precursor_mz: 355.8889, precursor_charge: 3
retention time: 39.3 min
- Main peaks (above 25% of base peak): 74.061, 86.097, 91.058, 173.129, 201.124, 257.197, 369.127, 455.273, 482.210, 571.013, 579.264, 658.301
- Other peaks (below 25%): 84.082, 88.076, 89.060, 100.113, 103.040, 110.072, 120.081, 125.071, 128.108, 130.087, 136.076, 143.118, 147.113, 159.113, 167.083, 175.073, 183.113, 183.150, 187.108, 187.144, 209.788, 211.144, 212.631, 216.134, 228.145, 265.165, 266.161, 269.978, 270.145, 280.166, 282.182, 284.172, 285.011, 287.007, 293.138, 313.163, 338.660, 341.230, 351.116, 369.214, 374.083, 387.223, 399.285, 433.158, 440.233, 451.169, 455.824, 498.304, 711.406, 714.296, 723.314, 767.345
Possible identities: {"RALNITIHK": "99%"}
Elemental formula: C47H84N16O12; Calculated monoisotopic mass: 1064.6455 Da; Mass error: -0.6 ppm; Share of listed intensity explained: 25%; Organism: Homo sapiens; Order taken from the database: R1-A2, T6-I7
Peak identities: 86.097 = L/I immonium, 74.061 = y1^2+, 455.273 = b4, 84.082 = K-17 immonium, 147.113 = y1, 284.172 = y2, 498.304 = y4, 110.072 = H immonium, 130.087 = y1-17, 341.230 = b3, 266.161 = y2-18, 228.145 = b2

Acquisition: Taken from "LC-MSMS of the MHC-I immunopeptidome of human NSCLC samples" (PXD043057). The specimen is from Homo sapiens. Experimental condition: material: lung tumor tissue; clinical group: non-small cell lung carcinoma; extract: MHC class I immunoprecipitation (W6/32), eluted peptides. No protease was used to prepare these peptides. Which instrument? orbitrap.